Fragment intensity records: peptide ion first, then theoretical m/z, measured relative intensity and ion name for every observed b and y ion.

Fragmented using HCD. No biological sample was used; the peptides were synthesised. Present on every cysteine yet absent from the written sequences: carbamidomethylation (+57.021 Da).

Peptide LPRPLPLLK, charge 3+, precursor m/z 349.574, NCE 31
147.113   67 (y1)
211.144   25 (b2)
232.653   9 (b4 2+)
235.670   8 (y4 2+)
260.197   44 (y2)
367.245   17 (b3)
373.281   9 (y3)
394.263   4 (b7 2+)
464.298   87 (b4)
467.316   48 (y8 2+)
470.334   24 (y4)
577.382   26 (b5)
674.435   100 (b6)
787.519   35 (b7)

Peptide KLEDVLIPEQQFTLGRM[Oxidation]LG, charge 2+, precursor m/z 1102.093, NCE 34
242.186   18 (b2)
371.229   31 (b3)
486.256   56 (b4)
549.281   11 (y5)
585.324   49 (b5)
662.365   7 (y6)
698.408   100 (b6)
763.413   9 (y7)
811.492   71 (b7)
910.482   7 (y8)
1037.588   9 (b9)
1038.540   4 (y9)
1166.599   9 (y10)
1392.694   82 (y12)
1505.778   7 (y13)

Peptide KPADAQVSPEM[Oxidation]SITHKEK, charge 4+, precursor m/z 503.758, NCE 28
147.113   4 (y1)
226.155   1 (b2)
276.155   2 (y2)
306.161   9 (b6 2+)
355.695   4 (b7 2+)
399.211   11 (b8 2+)
404.250   2 (y3)
405.873   15 (y10 3+)
412.219   4 (b4)
434.883   9 (y11 3+)
483.256   11 (b5)
495.258   7 (y8 2+)
541.309   2 (y4)
559.779   5 (y9 2+)
608.306   100 (y10 2+)
611.315   45 (b6)
622.640   2 (b17 3+)
642.357   4 (y5)
651.822   50 (y11 2+)
701.356   14 (y12 2+)
710.383   17 (b7)
797.415   3 (b8)
989.508   3 (y8)
1118.551   1 (y9)

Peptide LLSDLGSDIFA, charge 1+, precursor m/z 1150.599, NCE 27
227.175   7 (b2)
237.123   3 (y2)
314.207   3 (b3)
429.234   31 (b4)
542.318   21 (b5)
599.340   19 (b6)
609.288   3 (y6)
686.372   11 (b7)
722.372   6 (y7)
801.399   100 (b8)
837.399   2 (y8)
914.483   42 (b9)
924.431   3 (y9)
1061.551   13 (b10)

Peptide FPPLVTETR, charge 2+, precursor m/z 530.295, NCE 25
175.119   2 (y1)
245.128   28 (b2)
276.167   4 (y2)
342.181   2 (b3)
408.235   21 (y7 2+)
455.265   2 (b4)
456.761   68 (y8 2+)
506.257   5 (y4)
554.334   1 (b5)
605.325   7 (y5)
718.409   4 (y6)
784.424   1 (b7)
815.462   100 (y7)
912.515   1 (y8)

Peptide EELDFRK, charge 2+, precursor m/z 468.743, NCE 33
147.113   6 (y1)
259.092   23 (b2)
283.158   6 (y4 2+)
303.214   12 (y2)
339.700   21 (y5 2+)
404.222   4 (y6 2+)
450.282   100 (y3)
565.309   84 (y4)
678.393   60 (y5)
790.373   7 (b6)
807.436   9 (y6)